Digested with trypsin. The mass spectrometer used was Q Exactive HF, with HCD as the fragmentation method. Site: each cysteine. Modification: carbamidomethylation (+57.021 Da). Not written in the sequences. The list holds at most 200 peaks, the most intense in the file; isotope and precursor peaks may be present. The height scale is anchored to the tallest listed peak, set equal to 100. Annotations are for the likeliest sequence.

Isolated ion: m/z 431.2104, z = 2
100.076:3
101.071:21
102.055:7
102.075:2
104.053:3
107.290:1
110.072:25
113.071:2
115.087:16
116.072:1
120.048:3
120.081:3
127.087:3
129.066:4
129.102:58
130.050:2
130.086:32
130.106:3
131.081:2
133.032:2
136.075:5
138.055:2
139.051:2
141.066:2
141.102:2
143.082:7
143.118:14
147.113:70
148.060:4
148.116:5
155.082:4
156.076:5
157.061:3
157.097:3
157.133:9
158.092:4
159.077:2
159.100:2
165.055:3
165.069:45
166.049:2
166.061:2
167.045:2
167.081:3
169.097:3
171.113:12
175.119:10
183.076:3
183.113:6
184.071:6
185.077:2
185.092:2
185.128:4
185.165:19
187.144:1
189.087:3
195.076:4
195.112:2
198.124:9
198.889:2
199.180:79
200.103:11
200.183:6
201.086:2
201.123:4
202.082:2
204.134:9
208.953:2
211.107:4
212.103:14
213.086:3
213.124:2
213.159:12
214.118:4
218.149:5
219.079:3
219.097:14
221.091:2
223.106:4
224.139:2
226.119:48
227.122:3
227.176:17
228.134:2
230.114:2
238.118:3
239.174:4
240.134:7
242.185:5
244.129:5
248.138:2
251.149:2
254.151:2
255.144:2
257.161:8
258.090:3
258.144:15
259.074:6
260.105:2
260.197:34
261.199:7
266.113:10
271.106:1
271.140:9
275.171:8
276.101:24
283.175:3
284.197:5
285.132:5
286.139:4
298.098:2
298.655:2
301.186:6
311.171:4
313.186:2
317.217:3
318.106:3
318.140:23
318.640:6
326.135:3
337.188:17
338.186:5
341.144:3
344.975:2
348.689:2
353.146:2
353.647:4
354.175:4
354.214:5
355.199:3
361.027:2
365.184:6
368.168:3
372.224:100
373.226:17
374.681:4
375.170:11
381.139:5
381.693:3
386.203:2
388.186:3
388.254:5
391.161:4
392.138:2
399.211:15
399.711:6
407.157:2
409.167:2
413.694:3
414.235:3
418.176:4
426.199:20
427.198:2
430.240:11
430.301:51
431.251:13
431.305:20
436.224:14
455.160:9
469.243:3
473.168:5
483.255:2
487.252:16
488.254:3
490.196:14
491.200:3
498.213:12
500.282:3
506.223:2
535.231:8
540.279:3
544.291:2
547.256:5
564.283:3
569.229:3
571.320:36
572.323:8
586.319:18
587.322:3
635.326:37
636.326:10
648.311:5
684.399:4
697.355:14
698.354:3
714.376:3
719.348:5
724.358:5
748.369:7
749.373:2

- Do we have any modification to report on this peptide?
  Reportable modification: yes; oxidation on M1.

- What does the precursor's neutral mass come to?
  Computed: 860.406 Da. Method: (m/z − 1.00728) × 2.

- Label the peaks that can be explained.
  147.113 is y1, 275.171 is y2, 372.224 is y3, 487.252 is y4, 244.129 is y4(2+), 586.319 is y5, 714.376 is y6, 276.101 is b2, 375.170 is b3, 490.196 is b4, 129.102 is y1-18, 130.086 is y1-17, 257.161 is y2-18, 258.144 is y2-17, 354.214 is y3-18, 355.199 is y3-17, 469.243 is y4-18, 697.355 is y6-17, 348.689 is y6-18(2+), 212.103 is b2-64, 258.090 is b2-18, 259.074 is b2-17, 311.171 is b3-64, 426.199 is b4-64, 473.168 is b4-17, 120.048 is a1, 399.211 is p-64(2+), 341.144 is internal DPQ, 101.071 is immonium Q, 104.053 is immonium M, 102.075 is immonium Q M+1, 130.106 is y1-18 M+1, 148.116 is y1 M+1, 373.226 is y3 M+1, 399.711 is p-64(2+) M+1, 427.198 is b4-64 M+1, 488.254 is y4 M+1, 491.200 is b4 M+1, 587.322 is y5 M+1, 698.354 is y6-17 M+1

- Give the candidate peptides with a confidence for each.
  M[Oxidation]QVDPQK, probability 99%

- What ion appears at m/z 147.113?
  mz=147.113; ion=y1; description=the last residue (K), charge 1+

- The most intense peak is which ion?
  The identity of the m/z 372.224 peak is y3: the last 3 residues (PQK), charge 1+.

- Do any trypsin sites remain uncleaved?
  Missed cleavages: none.